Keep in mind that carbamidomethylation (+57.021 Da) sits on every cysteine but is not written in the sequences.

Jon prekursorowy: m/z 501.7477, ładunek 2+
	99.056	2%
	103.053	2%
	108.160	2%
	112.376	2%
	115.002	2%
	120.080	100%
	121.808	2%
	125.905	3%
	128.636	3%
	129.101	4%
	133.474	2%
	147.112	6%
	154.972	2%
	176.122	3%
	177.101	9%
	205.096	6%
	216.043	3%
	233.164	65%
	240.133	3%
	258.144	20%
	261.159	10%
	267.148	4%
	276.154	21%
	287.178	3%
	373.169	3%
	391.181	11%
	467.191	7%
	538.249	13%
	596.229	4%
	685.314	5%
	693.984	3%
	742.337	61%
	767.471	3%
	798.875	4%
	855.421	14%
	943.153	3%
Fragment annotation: {"147.112": "y1", "276.154": "y2", "391.181": "y3", "538.249": "y4", "685.314": "y5", "742.337": "y6", "855.421": "y7", "261.159": "b2", "129.101": "y1-H2O", "258.144": "y2-H2O", "373.169": "y3-H2O", "233.164": "a2", "177.101": "internal GF-CO", "205.096": "internal GF", "467.191": "internal GFFD", "120.080": "immonium F"}
ID: FLGFFDEK [secure, 99%]
Monoisotopic mass: 1001.4858 Da; Share of listed intensity explained: 86%; Cleavages seen: 7 of 7; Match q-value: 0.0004; Protein: Undecaprenyl-phosphate galactose phosphotransferase (Fjoh_4994, A5F9X5); Species: Flavobacterium johnsoniae; Order taken from the database: none

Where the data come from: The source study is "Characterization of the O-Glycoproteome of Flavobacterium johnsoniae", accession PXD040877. Organism: Flavobacterium johnsoniae UW101. Conditions of this sample: strain: UW101; material: soluble fraction; extract: SDS-PAGE gel bands, trypsin digest. Proteins were cut into peptides with trypsin. Instrument: Orbitrap Fusion Lumos.